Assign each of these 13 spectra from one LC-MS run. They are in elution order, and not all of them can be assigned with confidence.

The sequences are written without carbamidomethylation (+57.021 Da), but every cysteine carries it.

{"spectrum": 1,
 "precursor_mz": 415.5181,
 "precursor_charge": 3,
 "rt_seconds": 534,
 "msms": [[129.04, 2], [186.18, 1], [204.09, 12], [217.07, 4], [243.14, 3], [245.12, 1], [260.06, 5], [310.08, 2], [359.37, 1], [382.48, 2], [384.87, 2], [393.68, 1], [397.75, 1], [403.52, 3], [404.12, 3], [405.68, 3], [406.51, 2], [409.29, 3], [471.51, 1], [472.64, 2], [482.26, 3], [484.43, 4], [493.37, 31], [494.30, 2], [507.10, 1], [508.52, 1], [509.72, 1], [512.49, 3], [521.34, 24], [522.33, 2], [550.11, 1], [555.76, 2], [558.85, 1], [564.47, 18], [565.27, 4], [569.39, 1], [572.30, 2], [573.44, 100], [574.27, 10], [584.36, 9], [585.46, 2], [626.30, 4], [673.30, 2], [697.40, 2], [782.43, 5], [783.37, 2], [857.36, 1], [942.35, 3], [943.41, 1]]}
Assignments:
* 204.09 = y2 +GK
* 482.26 = y4 +YN[Deamidated]
* 626.30 = y6 +GS
* 493.37 = y9++ +KAC
* 573.44 = y10++ +C
* 260.06 = b2 +VC
* 521.34 = b9++
* 484.43 = y9-H2O++
* 564.47 = y10-H2O++
Top candidate: VCKACGSYN[Deamidated]GK
Chance of being right: 98%

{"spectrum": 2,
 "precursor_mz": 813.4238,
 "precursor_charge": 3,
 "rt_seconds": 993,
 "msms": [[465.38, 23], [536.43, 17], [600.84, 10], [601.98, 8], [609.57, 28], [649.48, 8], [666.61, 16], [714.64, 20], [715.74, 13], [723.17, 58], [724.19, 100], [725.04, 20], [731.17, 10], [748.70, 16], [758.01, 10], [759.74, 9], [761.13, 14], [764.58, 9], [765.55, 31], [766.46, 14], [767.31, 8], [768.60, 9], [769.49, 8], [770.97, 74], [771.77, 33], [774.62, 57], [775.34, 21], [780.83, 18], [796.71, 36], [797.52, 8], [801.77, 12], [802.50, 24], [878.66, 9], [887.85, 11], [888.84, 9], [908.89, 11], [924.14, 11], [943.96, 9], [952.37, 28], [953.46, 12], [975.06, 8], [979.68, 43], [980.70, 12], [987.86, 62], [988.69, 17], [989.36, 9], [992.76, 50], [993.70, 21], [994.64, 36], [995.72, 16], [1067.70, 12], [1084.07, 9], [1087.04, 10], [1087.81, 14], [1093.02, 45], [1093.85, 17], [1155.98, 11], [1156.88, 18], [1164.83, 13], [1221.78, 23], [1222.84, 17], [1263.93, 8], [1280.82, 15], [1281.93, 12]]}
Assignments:
* 465.38 = y4
* 536.43 = y5 +A
* 994.64 = y9
* 1164.83 = y11 +GI
* 1221.78 = y12 +G
* 724.19 = y14++ +PQ
* 979.68 = y19++
* 1087.04 = y21++ +SK
* 1155.98 = y22++ +H
* 770.97 = y22+++
* 878.66 = b8
* 992.76 = b9 +N
* 609.57 = b11++ +PQ
* 723.17 = b14++ +GGI
* 887.85 = b17++ +SNQ
* 952.37 = b18++ +E
* 987.86 = b19++ +A
* 1093.02 = b21++ +PI
* 774.62 = b22+++ +H
* 666.61 = b13++ or y13-H2O++
* 993.70 = b9 M+1
* 995.72 = y9 M+1
* 1222.84 = y12 M+1
Top candidate: KHSKPTQANPQGGISNQEAPIHV
Chance of being right: 99%

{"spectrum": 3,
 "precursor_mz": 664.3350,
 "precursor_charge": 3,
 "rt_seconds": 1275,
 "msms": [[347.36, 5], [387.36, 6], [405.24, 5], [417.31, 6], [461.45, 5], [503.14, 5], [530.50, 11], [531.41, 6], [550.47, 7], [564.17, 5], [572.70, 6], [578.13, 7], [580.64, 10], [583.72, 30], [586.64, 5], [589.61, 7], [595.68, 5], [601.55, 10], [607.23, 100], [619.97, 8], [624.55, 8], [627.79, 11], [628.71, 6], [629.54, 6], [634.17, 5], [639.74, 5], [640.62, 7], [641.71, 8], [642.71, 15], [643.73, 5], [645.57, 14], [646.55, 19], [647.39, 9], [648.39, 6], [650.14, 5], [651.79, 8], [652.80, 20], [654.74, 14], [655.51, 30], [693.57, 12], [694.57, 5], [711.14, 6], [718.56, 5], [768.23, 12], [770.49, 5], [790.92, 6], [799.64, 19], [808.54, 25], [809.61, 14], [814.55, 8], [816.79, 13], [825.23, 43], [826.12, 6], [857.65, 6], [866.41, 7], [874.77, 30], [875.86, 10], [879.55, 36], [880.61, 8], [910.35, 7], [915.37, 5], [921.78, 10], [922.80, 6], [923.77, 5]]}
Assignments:
* 417.31 = y3 +KNR
* 530.50 = y4 +L
* 693.57 = y5 +Y
* 808.54 = y6 +D
* 921.78 = y7 +I
* 825.23 = y13++
* 645.57 = y16+++ +NAV
* 694.57 = y5 M+1
* 809.61 = y6 M+1
* 922.80 = y7 M+1
Top candidate: GNAVNNKDQQ[Deamidated]IDYLKNR
Chance of being right: 25%
Close rivals: GNAVNN[Deamidated]KDQQIDYLKNR [25%]; GNAVNNKDQ[Deamidated]QIDYLKNR [20%]; GNAVN[Deamidated]NKDQQIDYLKNR [10%]; other [20%]

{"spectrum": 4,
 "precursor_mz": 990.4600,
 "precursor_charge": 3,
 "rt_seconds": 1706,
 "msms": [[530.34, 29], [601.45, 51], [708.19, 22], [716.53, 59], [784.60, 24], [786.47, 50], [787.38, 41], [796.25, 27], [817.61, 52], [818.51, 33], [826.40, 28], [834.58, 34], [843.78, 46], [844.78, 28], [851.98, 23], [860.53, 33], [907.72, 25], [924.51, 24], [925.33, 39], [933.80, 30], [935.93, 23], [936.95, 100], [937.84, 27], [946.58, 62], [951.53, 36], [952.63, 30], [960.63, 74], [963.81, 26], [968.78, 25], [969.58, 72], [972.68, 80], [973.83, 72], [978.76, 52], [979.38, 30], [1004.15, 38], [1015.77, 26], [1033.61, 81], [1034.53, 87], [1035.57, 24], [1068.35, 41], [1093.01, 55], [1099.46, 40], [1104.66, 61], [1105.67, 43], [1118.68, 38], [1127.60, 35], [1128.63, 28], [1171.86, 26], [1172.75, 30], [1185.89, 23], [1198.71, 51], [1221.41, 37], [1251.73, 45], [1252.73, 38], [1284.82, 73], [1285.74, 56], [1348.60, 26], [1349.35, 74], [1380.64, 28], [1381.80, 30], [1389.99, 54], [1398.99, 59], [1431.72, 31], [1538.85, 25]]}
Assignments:
* 530.34 = y4
* 601.45 = y5 +A
* 716.53 = y6 +D
* 817.61 = y7 +T
* 946.58 = y8 +E
* 1033.61 = y9 +S
* 1104.66 = y10 +A
* 1251.73 = y11 +F
* 1380.64 = y12 +E
* 1538.85 = y14 +GT
* 843.78 = y15++ +F
* 907.72 = y16++ +Q
* 935.93 = y17++ +G
* 1093.01 = y20++ +GQQ[Deamidated]
* 1431.72 = b13
* 933.80 = b17++
* 1127.60 = b21++
* 1284.82 = b24++ +DAQ
* 924.51 = b17-H2O++
* 818.51 = y7 M+1
* 1105.67 = y10 M+1
* 1252.73 = y11 M+1
* 1381.80 = y12 M+1
Top candidate: KQNQQSAGQQ[Deamidated]GQFGTEFASETDAQQVR
Chance of being right: 45%
Close rivals: KQNQQSAGQ[Deamidated]QGQFGTEFASETDAQQVR [35%]; KQNQQSAGQQGQ[Deamidated]FGTEFASETDAQQVR [5%]; other [15%]

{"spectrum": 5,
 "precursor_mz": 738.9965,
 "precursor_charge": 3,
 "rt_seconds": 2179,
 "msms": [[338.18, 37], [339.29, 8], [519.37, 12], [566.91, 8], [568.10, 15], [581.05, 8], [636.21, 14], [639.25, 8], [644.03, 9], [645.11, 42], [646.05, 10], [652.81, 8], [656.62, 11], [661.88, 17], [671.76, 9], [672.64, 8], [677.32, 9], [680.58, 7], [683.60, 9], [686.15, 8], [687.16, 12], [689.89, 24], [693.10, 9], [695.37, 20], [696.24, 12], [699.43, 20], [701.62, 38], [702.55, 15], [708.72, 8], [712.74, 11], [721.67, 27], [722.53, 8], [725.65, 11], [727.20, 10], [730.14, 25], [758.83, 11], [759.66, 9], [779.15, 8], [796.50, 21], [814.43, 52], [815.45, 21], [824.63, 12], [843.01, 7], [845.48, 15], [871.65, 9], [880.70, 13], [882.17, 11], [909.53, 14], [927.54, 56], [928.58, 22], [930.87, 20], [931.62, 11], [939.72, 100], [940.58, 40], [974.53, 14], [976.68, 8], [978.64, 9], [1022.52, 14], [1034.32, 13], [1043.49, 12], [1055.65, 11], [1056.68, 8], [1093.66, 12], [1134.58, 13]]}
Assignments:
* 338.18 = y2 +YR
* 568.10 = y4 +DD
* 699.43 = y5 +M
* 814.43 = y6 +D
* 927.54 = y7 +L
* 1055.65 = y8 +Q
* 686.15 = y10++ +Q[Deamidated]W
* 978.64 = y15++
* 652.81 = y15+++
* 845.48 = b7
* 974.53 = b8 +Q[Deamidated]
* 581.05 = b9++ +W
* 645.11 = b10++ +Q
* 701.62 = b11++ +L
* 758.83 = b12++ +D
* 824.63 = b13++ +M
* 882.17 = b14++ +D
* 939.72 = b15++ +D
* 909.53 = y7-H2O
* 815.45 = y6 M+1
* 928.58 = y7 M+1
* 1056.68 = y8 M+1
Top candidate: MKKNDIDQ[Deamidated]WQLDMDDYR
Chance of being right: 85%
Close rivals: MKKN[Deamidated]DIDQWQLDMDDYR [5%]

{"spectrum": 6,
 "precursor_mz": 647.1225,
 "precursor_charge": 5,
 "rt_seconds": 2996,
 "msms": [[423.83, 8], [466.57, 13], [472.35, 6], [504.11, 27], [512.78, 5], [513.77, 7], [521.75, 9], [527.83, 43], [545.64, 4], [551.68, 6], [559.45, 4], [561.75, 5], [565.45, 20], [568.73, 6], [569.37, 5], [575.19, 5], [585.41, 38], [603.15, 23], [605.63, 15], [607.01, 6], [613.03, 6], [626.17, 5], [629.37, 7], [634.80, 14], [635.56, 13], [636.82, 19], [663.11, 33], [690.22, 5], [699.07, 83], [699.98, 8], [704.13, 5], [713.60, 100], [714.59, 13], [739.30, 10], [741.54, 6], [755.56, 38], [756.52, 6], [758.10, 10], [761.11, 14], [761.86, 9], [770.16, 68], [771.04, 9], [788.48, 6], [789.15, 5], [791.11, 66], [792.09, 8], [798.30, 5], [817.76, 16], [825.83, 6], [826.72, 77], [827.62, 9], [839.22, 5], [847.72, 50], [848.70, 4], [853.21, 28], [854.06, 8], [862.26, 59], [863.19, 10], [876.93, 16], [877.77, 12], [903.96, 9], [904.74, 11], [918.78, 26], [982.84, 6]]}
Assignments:
* 663.11 = y11++
* 713.60 = y12++ +T
* 770.16 = y13++ +L
* 826.72 = y14++ +I
* 862.26 = y15++ +A
* 918.78 = y16++ +I
* 585.41 = b11++
* 634.80 = b12++ +V
* 699.07 = b13++ +Q
* 755.56 = b14++ +I
* 504.11 = b14+++
* 791.11 = b15++ +A
* 527.83 = b15+++
* 847.72 = b16++ +I
* 903.96 = b17++ +L
* 603.15 = b17+++
* 636.82 = b18+++ +T
* 565.45 = b16+++ or b5-H2O
Top candidate: KTHESDTGSPEVQIAILTDSINNLNEHLR
Chance of being right: 90%

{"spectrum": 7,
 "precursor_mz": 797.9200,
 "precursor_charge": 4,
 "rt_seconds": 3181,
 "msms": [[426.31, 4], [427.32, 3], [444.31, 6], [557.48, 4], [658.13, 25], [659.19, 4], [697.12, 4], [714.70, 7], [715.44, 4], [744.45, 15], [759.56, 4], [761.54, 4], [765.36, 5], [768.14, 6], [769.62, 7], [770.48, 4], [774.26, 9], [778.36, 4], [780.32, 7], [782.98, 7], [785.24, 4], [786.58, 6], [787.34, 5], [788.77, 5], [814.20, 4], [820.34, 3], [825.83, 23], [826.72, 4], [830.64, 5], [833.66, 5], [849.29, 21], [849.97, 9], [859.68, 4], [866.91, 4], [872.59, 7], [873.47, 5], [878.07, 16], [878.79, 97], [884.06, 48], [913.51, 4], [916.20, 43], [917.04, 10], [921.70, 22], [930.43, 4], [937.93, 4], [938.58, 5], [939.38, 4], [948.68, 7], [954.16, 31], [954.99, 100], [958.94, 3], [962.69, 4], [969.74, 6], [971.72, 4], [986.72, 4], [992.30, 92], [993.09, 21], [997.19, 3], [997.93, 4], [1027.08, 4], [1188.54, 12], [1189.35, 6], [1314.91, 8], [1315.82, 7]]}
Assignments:
* 971.72 = y9
* 1314.91 = y12 +PVF
* 833.66 = y15++ +THL
* 962.69 = y17++ +Q[Deamidated]E
* 1188.54 = y21++
* 825.83 = y22+++ +V
* 849.29 = y23+++ +A
* 916.20 = y25+++ +IS
* 992.30 = y27+++ +LD
* 444.31 = b4
* 715.44 = b7 +ISA
* 774.26 = y14-H2O++
* 426.31 = b4-H2O
* 658.13 = y12++ or b18+++
* 1315.82 = y12 M+1
Top candidate: NTLDISAVPILKQ[Deamidated]ETHLPVFVDVTHSTGR
Chance of being right: 80%
Close rivals: NTLDISAVPILKQETHLPVFVDVTHSTGR with an M+1 precursor [10%]

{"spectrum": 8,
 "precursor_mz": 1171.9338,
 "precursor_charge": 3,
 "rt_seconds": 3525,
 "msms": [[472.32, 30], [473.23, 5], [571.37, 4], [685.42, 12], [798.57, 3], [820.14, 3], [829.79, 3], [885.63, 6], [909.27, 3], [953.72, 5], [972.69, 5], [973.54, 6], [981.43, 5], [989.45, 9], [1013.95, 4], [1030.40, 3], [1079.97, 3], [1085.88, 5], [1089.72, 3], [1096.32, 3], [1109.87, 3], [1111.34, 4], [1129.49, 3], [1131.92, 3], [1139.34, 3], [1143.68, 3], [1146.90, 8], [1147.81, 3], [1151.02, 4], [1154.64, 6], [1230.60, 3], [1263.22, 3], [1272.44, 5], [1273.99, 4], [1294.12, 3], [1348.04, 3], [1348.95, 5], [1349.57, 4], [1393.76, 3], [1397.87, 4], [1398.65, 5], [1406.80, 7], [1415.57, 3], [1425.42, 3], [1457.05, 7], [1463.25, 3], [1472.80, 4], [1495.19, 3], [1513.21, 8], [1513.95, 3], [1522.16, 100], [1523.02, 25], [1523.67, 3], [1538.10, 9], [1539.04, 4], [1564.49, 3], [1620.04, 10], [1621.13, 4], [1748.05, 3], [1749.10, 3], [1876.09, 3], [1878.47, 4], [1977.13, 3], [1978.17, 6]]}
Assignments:
* 472.32 = y4
* 571.37 = y5 +V
* 685.42 = y6 +N
* 798.57 = y7 +I
* 885.63 = y8 +S
* 972.69 = y9 +S
* 1538.10 = y14
* 820.14 = y15++ +T
* 1111.34 = y20++
* 1457.05 = b13
* 1620.04 = b14 +Y
* 1748.05 = b16 +GA
* 1876.09 = b17 +Q
* 1977.13 = b18 +T
* 989.45 = b18++
* 1415.57 = b26++
* 1522.16 = b28++ +NV
* 1146.90 = b11-H2O
* 473.23 = y4 M+1
* 1539.04 = y14 M+1
Top candidate: [Delta:H(2)C(2)]-ANPSLLDKVTVEYYGAQTPLNQLSSINVPEAR
Chance of being right: 25%
Close rivals: other [75%]

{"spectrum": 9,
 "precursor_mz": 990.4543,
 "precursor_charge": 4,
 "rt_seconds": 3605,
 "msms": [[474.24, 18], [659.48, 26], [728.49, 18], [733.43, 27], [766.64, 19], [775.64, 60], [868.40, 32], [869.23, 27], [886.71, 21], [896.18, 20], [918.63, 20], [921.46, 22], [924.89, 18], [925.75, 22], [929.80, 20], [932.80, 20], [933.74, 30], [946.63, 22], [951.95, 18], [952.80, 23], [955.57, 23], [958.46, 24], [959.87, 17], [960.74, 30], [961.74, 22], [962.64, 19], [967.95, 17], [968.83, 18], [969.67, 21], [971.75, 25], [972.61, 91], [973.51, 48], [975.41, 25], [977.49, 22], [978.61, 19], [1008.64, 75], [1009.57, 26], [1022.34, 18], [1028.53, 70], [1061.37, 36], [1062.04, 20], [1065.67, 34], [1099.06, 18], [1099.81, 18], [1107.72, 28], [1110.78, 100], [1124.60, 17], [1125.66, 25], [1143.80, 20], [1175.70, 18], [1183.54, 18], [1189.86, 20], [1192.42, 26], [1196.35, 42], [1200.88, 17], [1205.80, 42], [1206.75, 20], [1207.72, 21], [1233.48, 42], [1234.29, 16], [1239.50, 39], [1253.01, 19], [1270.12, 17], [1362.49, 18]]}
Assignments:
* 659.48 = y6
* 921.46 = y8 +FD
* 1008.64 = y9 +S
* 1107.72 = y10 +V
* 775.64 = y14++
* 1099.06 = y20++
* 733.43 = y20+++
* 933.74 = y26+++
* 1028.53 = y28+++ +HF
* 1061.37 = y29+++ +V
* 1205.80 = b22++
* 1270.12 = b23++ +E
* 1009.57 = y9 M+1
Top candidate: EN[Deamidated]GDDVFVHFSAIQSDGFKSLDEGQKVSFDVEQGAR
Chance of being right: 55%
Close rivals: ENGDDVFVHFSAIQSDGFKSLDEGQKVSFDVEQGAR with an M+1 precursor [15%]; ENGDDVFVHFSAIQ[Deamidated]SDGFKSLDEGQKVSFDVEQGAR [10%]; other [20%]

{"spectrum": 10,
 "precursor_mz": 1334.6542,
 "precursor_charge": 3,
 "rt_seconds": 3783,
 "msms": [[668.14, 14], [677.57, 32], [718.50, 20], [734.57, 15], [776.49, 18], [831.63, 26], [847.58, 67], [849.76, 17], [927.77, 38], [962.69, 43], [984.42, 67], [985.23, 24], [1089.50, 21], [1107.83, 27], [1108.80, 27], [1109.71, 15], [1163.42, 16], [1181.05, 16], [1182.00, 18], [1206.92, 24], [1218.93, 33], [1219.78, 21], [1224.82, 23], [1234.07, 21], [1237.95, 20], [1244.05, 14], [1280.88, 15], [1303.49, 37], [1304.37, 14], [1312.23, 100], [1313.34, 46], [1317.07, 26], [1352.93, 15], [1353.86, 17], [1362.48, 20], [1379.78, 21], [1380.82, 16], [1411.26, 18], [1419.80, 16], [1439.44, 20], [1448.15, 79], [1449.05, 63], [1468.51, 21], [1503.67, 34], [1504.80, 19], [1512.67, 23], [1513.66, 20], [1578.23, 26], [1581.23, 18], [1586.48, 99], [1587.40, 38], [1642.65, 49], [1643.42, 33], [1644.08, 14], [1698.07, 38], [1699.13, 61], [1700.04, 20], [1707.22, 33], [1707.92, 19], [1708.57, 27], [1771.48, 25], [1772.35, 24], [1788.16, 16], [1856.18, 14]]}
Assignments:
* 677.57 = y5
* 847.58 = y7 +AV
* 962.69 = y8 +D
* 1224.82 = y10 +FD
* 1353.86 = y11 +Q[Deamidated]
* 984.42 = y17++
* 1312.23 = y23++
* 1419.80 = y25++ +NT
* 1448.15 = y26++ +G
* 1586.48 = y28++ +FE
* 1642.65 = y29++ +I
* 1707.22 = y30++ +E
* 1771.48 = y31++ +K
* 718.50 = b6
* 831.63 = b7 +I
* 1107.83 = b9 +FE
* 1379.78 = b12 +GNT
* 1439.44 = y26-H2O++
* 776.49 = y6 or y20+++
* 1380.82 = b12 M+1
Top candidate: YAILKEIFEGNTPLSENDIGVTEDQ[Deamidated]FDDAVNFLKR
Chance of being right: 90%

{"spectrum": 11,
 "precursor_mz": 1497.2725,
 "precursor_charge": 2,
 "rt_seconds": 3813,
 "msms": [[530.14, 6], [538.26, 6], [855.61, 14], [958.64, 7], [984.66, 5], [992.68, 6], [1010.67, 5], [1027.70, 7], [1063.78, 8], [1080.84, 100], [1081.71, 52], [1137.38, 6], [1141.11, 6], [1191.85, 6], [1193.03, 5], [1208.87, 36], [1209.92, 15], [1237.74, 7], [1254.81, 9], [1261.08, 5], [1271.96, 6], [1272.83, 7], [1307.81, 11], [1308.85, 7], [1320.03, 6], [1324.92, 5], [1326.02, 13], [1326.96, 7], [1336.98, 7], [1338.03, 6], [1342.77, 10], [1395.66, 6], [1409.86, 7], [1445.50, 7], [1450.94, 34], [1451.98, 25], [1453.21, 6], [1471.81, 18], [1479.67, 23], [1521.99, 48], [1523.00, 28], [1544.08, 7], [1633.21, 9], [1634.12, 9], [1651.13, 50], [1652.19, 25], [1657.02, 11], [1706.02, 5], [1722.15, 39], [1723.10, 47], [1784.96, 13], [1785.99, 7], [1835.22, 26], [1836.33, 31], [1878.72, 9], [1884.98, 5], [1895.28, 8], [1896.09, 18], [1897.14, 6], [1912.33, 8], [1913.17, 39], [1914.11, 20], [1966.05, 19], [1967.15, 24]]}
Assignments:
* 855.61 = y7
* 1080.84 = y9 +PQ
* 1208.87 = y10 +Q
* 1336.98 = y11 +Q
* 1450.94 = y12 +N
* 1521.99 = y13 +A
* 1651.13 = y14 +Q[Deamidated]
* 1722.15 = y15 +A
* 1835.22 = y16 +L
* 1966.05 = y17 +M
* 1027.70 = b10
* 1271.96 = b12 +ML
* 1342.77 = b13 +A
* 1471.81 = b14 +Q[Deamidated]
* 1657.02 = b16 +AN
* 1784.96 = b17 +Q
* 1913.17 = b18 +Q
* 1063.78 = y9-NH3
* 1191.85 = y10-NH3
* 1320.03 = y11-NH3
* 1010.67 = b10-NH3
* 1254.81 = b12-NH3
* 1324.92 = b13-H2O
* 1896.09 = b18-NH3
* 1884.98 = a18
* 1081.71 = y9 M+1
* 1193.03 = y10-NH3 M+1
* 1209.92 = y10 M+1
* 1338.03 = y11 M+1
* 1451.98 = y12 M+1
* 1523.00 = y13 M+1
* 1652.19 = y14 M+1
* 1723.10 = y15 M+1
* 1785.99 = b17 M+1
* 1836.33 = y16 M+1
* 1897.14 = b18-NH3 M+1
* 1914.11 = b18 M+1
* 1967.15 = y17 M+1
Top candidate: NNILSQASQAMLAQ[Deamidated]ANQQPQNVLQLLR with an M+1 precursor
Chance of being right: 75%
Close rivals: other [25%]

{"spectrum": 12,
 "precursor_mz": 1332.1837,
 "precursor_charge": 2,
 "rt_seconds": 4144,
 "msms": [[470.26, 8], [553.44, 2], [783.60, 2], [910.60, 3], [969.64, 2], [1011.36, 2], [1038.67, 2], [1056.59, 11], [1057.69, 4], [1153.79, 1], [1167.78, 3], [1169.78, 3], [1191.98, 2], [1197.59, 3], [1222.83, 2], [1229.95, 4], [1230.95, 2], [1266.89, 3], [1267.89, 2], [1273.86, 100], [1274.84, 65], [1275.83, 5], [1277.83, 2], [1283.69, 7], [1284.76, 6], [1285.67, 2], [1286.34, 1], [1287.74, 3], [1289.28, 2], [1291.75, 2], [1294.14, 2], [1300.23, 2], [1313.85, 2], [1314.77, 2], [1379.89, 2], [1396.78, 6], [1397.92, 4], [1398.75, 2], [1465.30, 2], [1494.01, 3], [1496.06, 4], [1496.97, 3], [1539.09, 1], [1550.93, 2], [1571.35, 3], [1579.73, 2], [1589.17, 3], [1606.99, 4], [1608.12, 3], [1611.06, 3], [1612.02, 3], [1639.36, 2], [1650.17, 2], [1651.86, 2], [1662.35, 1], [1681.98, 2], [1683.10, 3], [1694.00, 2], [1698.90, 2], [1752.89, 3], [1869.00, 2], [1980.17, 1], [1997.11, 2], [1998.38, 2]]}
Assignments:
* 470.26 = y4
* 969.64 = y9
* 1056.59 = y10 +S
* 1169.78 = y11 +I
* 1283.69 = y12 +N
* 1396.78 = y13 +L
* 1496.06 = y14 +V
* 1611.06 = y15 +D
* 1681.98 = y16 +A
* 1752.89 = y17 +A
* 910.60 = b9
* 1167.78 = b12 +AAD
* 1494.01 = b15 +VLN
* 1606.99 = b16 +I
* 1694.00 = b17 +S
* 1057.69 = y10 M+1
* 1284.76 = y12 M+1
* 1397.92 = y13 M+1
* 1496.97 = y14 M+1
* 1608.12 = b16 M+1
* 1612.02 = y15 M+1
* 1683.10 = y16 M+1
Top candidate: LPSAAIIQ[Deamidated]DAADVLNISADELAPPEK with an M+1 precursor
Chance of being right: 90%

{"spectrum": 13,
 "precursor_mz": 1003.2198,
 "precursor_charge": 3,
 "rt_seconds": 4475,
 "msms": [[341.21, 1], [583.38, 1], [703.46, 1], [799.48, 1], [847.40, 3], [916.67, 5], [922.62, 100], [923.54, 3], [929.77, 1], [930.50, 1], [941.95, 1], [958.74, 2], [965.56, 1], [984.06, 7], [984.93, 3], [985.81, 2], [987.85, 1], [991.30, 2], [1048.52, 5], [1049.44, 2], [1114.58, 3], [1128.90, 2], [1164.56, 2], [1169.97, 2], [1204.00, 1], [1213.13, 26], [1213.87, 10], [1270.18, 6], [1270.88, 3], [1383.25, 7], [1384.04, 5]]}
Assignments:
* 984.06 = y18++
* 1048.52 = y19++ +E
* 1114.58 = y20++ +M
* 1164.56 = y21++ +T
* 1213.13 = y22++ +P
* 1270.18 = y23++ +N
* 847.40 = y23+++
* 1383.25 = y25++ +PE
* 922.62 = y25+++
Top candidate: LQPENPTMEPIILQN[Deamidated]VSILGKVIGVFR with an M+1 precursor
Chance of being right: 35%
Close rivals: LQ[Deamidated]PENPTMEPIILQ[Deamidated]NVSILGKVIGVFR [20%]; LQ[Deamidated]PENPTMEPIILQN[Deamidated]VSILGKVIGVFR [20%]; LQPEN[Deamidated]PTMEPIILQ[Deamidated]NVSILGKVIGVFR [5%]; other [20%]

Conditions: Sample from Bacillus subtilis subsp. subtilis str. 168. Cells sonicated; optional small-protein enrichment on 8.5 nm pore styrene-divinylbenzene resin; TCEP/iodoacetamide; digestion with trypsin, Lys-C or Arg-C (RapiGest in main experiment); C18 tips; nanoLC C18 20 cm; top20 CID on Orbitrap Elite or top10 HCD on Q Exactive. Recorded for this sample: strain: 168 trp+; material: cells (intracellular proteins); extract: Arg-C digest; method: LTQ Orbitrap Elite, CID. The proteins had been digested by trypsin. The peptide ions were fragmented by CID. The fragment scans are low resolution (about ±0.5 m/z).